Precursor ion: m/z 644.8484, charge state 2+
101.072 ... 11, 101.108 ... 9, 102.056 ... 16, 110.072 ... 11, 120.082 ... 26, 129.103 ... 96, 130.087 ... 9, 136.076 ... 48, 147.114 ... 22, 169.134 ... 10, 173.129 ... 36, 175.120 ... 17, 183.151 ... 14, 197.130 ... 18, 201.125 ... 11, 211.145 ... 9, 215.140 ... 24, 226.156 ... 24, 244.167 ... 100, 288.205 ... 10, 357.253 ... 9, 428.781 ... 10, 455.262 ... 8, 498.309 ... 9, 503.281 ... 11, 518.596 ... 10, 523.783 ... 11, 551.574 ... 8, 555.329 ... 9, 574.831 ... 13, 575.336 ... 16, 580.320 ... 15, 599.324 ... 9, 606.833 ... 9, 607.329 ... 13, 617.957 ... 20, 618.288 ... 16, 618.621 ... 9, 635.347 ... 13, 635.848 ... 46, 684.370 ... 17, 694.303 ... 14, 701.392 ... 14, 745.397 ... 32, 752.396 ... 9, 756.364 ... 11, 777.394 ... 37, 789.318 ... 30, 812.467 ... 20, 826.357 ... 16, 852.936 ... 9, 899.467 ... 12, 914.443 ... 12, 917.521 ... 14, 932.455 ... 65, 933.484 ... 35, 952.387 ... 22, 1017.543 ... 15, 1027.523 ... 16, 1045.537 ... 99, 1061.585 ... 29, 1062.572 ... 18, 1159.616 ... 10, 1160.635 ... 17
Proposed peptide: EIEFRQELPK
Probability: 90%
Could also be: none in contention
Mods: none
Calculated monoisotopic mass: 1287.6823 Da
Intensity explained: 47%
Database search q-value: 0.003
Protein match: AMP-dependent synthetase/ligase (DEACI_1854, A0A8S0WXY8)
Species: Acididesulfobacillus acetoxydans
Measured neutral mass: 1287.682 Da
Fragment ions:
101.072: Q immonium
101.108: K immonium
102.056: a(1)+
120.082: F immonium
129.103: y(1)-H2O+
130.087: y(1)-NH3+
147.114: y(1)+
215.140: a(2)+
226.156: y(2)-H2O+
244.167: y(2)+
357.253: y(3)+
523.783: y(8)++
580.320: y(9)++
635.848: precursor-H2O++
914.443: b(7)-H2O+
917.521: y(7)+
932.455: b(7)+
1017.543: a(8)+
1027.523: b(8)-H2O+
1045.537: b(8)+

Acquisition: Species: Acididesulfobacillus acetoxydans. Sample conditions: strain: DSM 29876; material: cells; medium: anoxic basal medium with glycerol and yeast extract; time: mid-exponential phase; treatment: sulfate as electron acceptor (20 mM sulfate). Protease for the digest: trypsin. The spectra come from Orbitrap Exploris 480, and fragmentation was by HCD.